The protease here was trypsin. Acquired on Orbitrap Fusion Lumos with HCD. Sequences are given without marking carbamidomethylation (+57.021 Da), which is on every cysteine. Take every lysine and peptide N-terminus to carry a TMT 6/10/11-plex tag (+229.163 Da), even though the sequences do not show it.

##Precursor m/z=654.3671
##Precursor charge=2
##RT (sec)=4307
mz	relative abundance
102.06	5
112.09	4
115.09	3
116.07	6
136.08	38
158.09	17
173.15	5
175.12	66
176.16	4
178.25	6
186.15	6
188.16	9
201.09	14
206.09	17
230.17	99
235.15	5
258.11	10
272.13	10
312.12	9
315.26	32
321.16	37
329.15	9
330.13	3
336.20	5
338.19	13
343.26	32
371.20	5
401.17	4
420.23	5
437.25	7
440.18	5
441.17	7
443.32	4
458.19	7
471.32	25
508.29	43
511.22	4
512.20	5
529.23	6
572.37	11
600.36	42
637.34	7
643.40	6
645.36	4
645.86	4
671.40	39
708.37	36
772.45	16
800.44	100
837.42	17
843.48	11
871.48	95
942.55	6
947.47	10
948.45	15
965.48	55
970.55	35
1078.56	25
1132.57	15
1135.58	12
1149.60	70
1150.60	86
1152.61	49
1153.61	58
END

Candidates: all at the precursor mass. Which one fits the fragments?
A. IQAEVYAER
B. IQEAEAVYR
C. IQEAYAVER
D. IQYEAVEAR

It is B, IQEAEAVYR. Totals of matched b and y ions: 7 for A, 15 for B, 9 for C and 5 for D.

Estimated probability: 0.99
What each peak is: b5 = 800.44, tag ion = 230.17, b6 = 871.48, y1 = 175.12, y8 = 965.48, y4 = 508.29, b3 = 600.36, b4 = 671.40, imm Y = 136.08, y2-NH3 = 321.16, y6 = 708.37, b7 = 970.55, a1 = 315.26, b1 = 343.26, b2 = 471.32, y7 = 837.42, y1-NH3 = 158.09, a5 = 772.45, y8-NH3 = 948.45, internal EA = 201.09, y2 = 338.19, a3 = 572.37, a6 = 843.48, y8-H2O = 947.47, internal QE = 258.11, internal AEA = 272.13, internal EAE-H2O = 312.12, internal QEA = 329.15, internal QEAE = 458.19, y5 = 637.34, y3 = 437.25, a4 = 643.40, a7 = 942.55, imm E = 102.06, y3-NH3 = 420.23, internal AEAV = 371.20, parent-NH3++ = 645.86, internal EAEA = 401.17, a2 = 443.32, imm R-NH3 = 112.09, parent-H2O++ = 645.36, internal EAE = 330.13